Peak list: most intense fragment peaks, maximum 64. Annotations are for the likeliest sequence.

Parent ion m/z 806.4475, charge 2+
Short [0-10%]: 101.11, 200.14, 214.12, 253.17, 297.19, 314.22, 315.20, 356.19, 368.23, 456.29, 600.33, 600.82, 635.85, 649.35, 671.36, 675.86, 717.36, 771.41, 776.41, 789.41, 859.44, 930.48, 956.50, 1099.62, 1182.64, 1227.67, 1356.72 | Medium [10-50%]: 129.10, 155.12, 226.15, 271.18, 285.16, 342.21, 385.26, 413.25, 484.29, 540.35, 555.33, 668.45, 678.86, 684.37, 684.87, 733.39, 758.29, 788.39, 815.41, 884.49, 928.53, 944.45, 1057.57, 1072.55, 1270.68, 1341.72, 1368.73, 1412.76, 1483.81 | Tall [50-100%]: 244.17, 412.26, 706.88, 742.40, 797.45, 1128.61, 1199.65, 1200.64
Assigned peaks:
ion	m/z
y2 +PK	244.17
y3 +A	315.20
y4 +P	412.26
y5 +K	540.35
y6 +K	668.45
y8 +ME	928.53
y9 +E	1057.57
y10 +A	1128.61
y11 +A	1199.65
y11^2+	600.33
y12 +A	1270.68
y12^2+	635.85
y13 +A	1341.72
y13^2+	671.36
y14 +A	1412.76
y14^2+	706.88
y15 +A	1483.81
y15^2+	742.40
b2 +KA	200.14
b3 +A	271.18
b4 +A	342.21
b5 +A	413.25
b6 +A	484.29
b7 +A	555.33
b8 +E	684.37
b9 +M	815.41
b10 +E	944.45
b11 +K	1072.55
b12 +K	1200.64
b12^2+	600.82
b13^2+ +P	649.35
b14 +A	1368.73
b14^2+	684.87
b15^2+ +P	733.39
y1-H2O	129.10
y2-H2O	226.15
y3-H2O	297.19
b3-H2O	253.17
b14-H2O^2+	675.86
a1	101.11
a4	314.22
a5	385.26
a6	456.29
precursor-H2O^2+	797.45
internal-AAA	214.12
internal-AAAA	285.16
Call: KAAAAAAEMEKKPAPK (confidence 99%)
Elemental formula: C70H122N20O21S | Mass error: -0.6 ppm | Matched intensity: 90% | Residues whose order the peaks leave open: none

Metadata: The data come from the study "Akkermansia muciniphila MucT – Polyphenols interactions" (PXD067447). Species: Akkermansia muciniphila ATCC BAA-835. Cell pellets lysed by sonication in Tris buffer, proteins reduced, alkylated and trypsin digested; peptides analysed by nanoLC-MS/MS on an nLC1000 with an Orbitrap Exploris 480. Conditions of this sample: strain: MucT (ATCC BAA-835); material: cells; medium: basal medium; treatment: vehicle control; time: 21 h. Enzyme: trypsin. MS/MS on Orbitrap Exploris 480, fragmentation by HCD.